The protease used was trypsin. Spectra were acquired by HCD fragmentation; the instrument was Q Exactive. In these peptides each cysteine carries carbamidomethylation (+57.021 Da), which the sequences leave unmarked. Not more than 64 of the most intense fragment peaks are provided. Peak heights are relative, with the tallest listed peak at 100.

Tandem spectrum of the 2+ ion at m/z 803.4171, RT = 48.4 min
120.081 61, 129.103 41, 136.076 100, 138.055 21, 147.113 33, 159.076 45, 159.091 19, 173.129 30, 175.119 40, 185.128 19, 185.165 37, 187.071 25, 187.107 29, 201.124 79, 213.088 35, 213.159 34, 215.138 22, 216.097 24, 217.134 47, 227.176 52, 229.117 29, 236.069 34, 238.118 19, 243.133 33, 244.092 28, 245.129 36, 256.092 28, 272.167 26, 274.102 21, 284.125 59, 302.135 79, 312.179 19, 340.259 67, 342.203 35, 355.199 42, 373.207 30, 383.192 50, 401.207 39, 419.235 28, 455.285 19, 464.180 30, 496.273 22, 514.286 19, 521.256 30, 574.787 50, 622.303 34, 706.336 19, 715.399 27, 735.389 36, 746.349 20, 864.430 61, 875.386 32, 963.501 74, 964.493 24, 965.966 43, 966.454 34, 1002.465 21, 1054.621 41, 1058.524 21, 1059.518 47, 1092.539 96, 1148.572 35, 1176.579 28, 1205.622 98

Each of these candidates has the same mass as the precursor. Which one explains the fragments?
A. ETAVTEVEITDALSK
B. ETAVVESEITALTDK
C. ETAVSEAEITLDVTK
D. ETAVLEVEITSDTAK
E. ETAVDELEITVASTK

Answer: D, ETAVLEVEITSDTAK.

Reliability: firm
Peak assignments: 1205.62 -> y11; 1092.54 -> y10; 302.14 -> b3; 201.12 -> y2-NH3; 963.50 -> y9; 864.43 -> y8; 284.13 -> b3-H2O; 383.19 -> b4-H2O; 129.10 -> y1-H2O; 401.21 -> b4; 735.39 -> y7; 342.20 -> int(VLE); 213.09 -> b2-H2O; 622.30 -> y6; 147.11 -> y1; 373.21 -> a4; 521.26 -> y5; 496.27 -> b5-H2O; 514.29 -> b5